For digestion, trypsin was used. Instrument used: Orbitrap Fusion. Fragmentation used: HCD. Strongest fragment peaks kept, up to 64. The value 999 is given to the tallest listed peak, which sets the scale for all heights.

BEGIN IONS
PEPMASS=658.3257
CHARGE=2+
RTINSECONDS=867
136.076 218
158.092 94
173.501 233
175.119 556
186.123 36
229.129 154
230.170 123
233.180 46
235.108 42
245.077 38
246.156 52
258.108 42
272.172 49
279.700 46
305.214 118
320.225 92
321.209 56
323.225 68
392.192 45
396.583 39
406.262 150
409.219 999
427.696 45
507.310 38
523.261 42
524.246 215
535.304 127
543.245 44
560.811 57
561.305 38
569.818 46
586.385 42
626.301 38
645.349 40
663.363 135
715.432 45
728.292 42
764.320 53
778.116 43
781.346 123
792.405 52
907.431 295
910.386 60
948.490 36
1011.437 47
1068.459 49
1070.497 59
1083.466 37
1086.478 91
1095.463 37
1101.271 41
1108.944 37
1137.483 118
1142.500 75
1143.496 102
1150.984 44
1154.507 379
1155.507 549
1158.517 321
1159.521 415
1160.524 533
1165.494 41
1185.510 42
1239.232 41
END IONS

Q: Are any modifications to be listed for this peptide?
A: Yes, it carries a TMTpro tag on the N-terminus.

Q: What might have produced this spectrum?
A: {"(tmtpro)-TEQEDYAR": 0.99}

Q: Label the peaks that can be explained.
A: 136.076: imm(Y) | 158.092: y1-NH3 | 175.119: y1 | 229.129: y2-NH3 | 235.108: int YA | 245.077: int ED | 246.156: y2 | 258.108: int EQ | 305.214: intact tag | 392.192: y3-NH3 | 406.262: b1 | 409.219: y3 | 507.310: a2 | 524.246: y4 | 535.304: b2 | 645.349: b3-H2O | 663.363: b3 | 764.320: y6-NH3 | 781.346: y6 | 792.405: b4 | 907.431: b5 | 910.386: y7 | 1070.497: b6